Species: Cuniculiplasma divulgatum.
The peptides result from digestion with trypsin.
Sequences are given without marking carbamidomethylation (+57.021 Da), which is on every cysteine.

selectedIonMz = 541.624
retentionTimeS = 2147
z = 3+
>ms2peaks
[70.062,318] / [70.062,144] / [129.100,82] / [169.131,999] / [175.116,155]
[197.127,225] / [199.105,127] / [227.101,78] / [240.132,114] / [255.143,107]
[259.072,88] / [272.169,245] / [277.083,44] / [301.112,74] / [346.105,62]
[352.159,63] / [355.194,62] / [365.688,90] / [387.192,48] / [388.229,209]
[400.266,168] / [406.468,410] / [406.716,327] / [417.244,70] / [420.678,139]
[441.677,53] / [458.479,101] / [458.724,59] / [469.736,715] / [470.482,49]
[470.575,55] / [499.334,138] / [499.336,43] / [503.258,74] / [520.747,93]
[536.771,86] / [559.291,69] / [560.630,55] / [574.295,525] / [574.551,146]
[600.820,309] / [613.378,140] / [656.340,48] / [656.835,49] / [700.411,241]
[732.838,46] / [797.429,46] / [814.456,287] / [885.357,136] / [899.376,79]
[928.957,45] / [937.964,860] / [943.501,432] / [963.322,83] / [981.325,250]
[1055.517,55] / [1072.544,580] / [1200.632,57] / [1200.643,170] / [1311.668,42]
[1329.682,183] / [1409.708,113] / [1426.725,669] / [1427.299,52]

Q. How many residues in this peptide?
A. Length: 14 residues.

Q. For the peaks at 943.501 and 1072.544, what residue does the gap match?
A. Observed difference: 129.043. Matching residue: glutamate (E). Residue mass: 129.043.

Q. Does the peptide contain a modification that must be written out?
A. No reportable modification.

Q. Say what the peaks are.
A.
* 169.131 = a2
* 1426.725 = y12
* 1072.544 = y9
* 943.501 = y8
* 600.820 = y10++
* 814.456 = y7
* 272.169 = y2
* 700.411 = y6
* 197.127 = b2
* 1329.682 = y11
* 400.266 = y3
* 175.116 = y1
* 613.378 = y5
* 499.334 = y4
* 199.105 = int. PE-CO
* 1409.708 = y12-NH3
* 255.143 = y2-NH3
* 536.771 = y9++
* 227.101 = int. PE
* 1200.632 = y10
* 1055.517 = y9-NH3
* 656.835 = y11-NH3++
* 656.340 = y11-H2O++
* 797.429 = y7-NH3
* 1311.668 = y11-H2O

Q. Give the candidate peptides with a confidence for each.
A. PVPEKEENSNVKPR, 99%

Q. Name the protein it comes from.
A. Small ribosomal subunit protein eS4 (rps4e, A0A1N5VXM9), residues 107 to 120.

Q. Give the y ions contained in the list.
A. y1, y2, y3, y4, y5, y6, y7, y8, y9, y10, y11 and y12.

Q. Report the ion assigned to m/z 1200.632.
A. That's y10 at m/z 1200.632, in other words the last 10 residues (KEENSNVKPR), charge 1+.